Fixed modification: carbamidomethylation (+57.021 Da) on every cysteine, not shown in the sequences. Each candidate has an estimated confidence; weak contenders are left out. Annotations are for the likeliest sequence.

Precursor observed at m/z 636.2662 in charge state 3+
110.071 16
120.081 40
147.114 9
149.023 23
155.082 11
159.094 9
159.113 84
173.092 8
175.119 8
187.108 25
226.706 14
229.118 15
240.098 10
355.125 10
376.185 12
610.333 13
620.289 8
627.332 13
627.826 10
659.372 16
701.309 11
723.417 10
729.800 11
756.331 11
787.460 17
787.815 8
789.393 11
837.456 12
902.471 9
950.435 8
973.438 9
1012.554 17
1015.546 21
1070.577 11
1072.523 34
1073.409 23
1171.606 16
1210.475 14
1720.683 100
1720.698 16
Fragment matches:
y(1) +R	175.12
y(5)	701.31
y(8) +PCD	1073.41
y(9) +H	1210.48
y(11)²⁺ +FT	729.80
y(13) +FD	1720.68
b(2) +SV	187.11
a(2)	159.11
immonium H	110.07
immonium F	120.08
Candidate: SVFDFTHPCDHEEMR, probability 85% or something unlisted, probability 15%
Formula: C81H115N23O27S2
Precursor error: -0.3 ppm
Explained intensity: 46%
Bonds covered: 6 of 14
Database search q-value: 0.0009
Protein: Hypoxia-inducible factor 1-alpha (HIF1A, Q16665)
Species: Homo sapiens
Measured neutral mass: 1905.777 Da
Residues the ladder does not order: S1-V2, F3-D4, F5-T6, P8-D10, H11-M14

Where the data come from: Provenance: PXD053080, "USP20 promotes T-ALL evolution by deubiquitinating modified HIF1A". The sample under study is from Homo sapiens. Sample conditions: material: cell lysate immunoprecipitate; genotype: USP20-Flag overexpression; treatment: anti-Flag (USP20-Flag) pull-down. The digesting enzyme was trypsin. The spectra were recorded on Orbitrap Exploris 480. Peaks come from MaxQuant's processed lists, in which most multiply charged fragments are given as 1+.